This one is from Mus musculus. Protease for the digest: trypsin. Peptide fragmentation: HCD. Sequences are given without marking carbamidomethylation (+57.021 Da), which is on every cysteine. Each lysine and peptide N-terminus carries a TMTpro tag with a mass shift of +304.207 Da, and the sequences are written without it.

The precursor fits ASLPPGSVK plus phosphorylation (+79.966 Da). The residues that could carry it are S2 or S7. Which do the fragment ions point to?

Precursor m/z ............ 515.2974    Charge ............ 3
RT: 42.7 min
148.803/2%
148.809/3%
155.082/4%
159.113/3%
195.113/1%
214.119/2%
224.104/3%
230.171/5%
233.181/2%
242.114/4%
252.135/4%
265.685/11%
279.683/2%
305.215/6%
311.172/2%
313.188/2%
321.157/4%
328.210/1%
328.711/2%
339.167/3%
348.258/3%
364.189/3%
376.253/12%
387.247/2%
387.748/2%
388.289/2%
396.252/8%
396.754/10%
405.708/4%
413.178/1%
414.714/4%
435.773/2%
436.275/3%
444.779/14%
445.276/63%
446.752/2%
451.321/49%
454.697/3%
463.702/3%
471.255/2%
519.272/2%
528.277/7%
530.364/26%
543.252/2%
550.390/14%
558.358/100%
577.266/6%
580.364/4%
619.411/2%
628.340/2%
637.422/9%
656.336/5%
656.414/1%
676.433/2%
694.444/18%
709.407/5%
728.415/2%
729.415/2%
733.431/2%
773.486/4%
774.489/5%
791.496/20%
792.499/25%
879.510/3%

y(6)²⁺ at 444.779, y(4) at 694.444 and y(5) at 791.496 will fit S2 but will not fit S7. The peptide is AS[Phospho]LPPGSVK, with the modification on S2.

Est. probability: 0.99
Fragment annotation: internal PG 155.082, internal PP 195.113, internal PGS-H2O 224.104, internal PGS 242.114, internal PPG 252.135, tag ion 305.215, internal PPGS 339.167, a(1) 348.258, b(1) 376.253, y(5)-H2O²⁺ 387.247, y(5)²⁺ 396.252, y(6)-H2O²⁺ 435.773, y(6)²⁺ 444.779, b(2)-H3PO4 445.276, y(1) 451.321, b(2) 543.252, y(2) 550.390, b(3)-H3PO4 558.358, y(3)-H2O 619.411, a(3) 628.340, y(3) 637.422, b(3) 656.336, y(4)-H2O 676.433, y(4) 694.444, y(5)-H2O 773.486, y(5) 791.496